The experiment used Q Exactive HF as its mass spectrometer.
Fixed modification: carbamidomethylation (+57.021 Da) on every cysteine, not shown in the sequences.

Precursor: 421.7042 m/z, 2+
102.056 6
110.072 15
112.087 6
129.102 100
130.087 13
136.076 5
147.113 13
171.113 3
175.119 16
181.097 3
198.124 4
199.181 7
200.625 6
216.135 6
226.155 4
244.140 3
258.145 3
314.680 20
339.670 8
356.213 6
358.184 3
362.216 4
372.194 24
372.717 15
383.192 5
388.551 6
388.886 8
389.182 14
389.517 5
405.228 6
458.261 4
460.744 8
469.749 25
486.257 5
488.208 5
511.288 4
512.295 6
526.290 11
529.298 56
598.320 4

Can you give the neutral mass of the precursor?
The neutral mass is 841.394 Da, from (m/z − 1.00728) × 2.

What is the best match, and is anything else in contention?
SKAS[Phospho]LEK [95%]

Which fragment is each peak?
* 147.11 = y1+
* 216.14 = b2+
* 129.10 = y1-H2O+
* 130.09 = y1-NH3+
* 258.15 = y2-H2O+
* 458.26 = y4-H3PO4+
* 529.30 = y5-H3PO4+
* 198.12 = b2-H2O+
* 598.32 = b6-H3PO4+
* 372.72 = parent-H3PO4++
* 102.06 = imm E

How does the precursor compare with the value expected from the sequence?
Calculated m/z 421.7046 implies an error of -1.0 ppm.